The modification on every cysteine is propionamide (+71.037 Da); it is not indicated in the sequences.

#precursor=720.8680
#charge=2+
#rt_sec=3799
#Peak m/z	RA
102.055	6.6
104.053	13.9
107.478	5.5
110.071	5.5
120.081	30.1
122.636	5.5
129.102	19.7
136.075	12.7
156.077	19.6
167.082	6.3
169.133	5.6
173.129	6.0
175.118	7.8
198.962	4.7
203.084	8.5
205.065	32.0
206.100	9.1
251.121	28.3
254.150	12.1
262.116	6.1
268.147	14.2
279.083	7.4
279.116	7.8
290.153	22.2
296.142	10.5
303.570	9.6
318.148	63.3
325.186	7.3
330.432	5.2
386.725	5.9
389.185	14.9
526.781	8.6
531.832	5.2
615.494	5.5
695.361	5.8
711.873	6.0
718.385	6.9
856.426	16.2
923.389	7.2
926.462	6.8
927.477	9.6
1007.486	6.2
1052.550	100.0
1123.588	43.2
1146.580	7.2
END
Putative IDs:
  M[+15.9949]GLAPVSGYNLFR (likely)
Annotation: M immonium = 104.053 | F immonium = 120.081 | Y immonium = 136.075 | y_1 = 175.118 | b_2 = 205.065 | b_3-CH4SO = 254.150 | a_3 = 290.153 | b_3 = 318.148 | b_4-CH4SO = 325.186 | b_4 = 389.185 | y_9(2+) = 526.781 | y_7 = 856.426 | y_9 = 1052.550 | y_10 = 1123.588

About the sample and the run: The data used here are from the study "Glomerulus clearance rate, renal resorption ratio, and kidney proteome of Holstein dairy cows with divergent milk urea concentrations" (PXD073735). Organism of origin: Bos taurus. The sample: strain: German Holstein; material: kidney cortex and medulla; medium: total mixed ration, 15% crude protein. enzyme=trypsin. What were the spectra measured on? Q Exactive HF.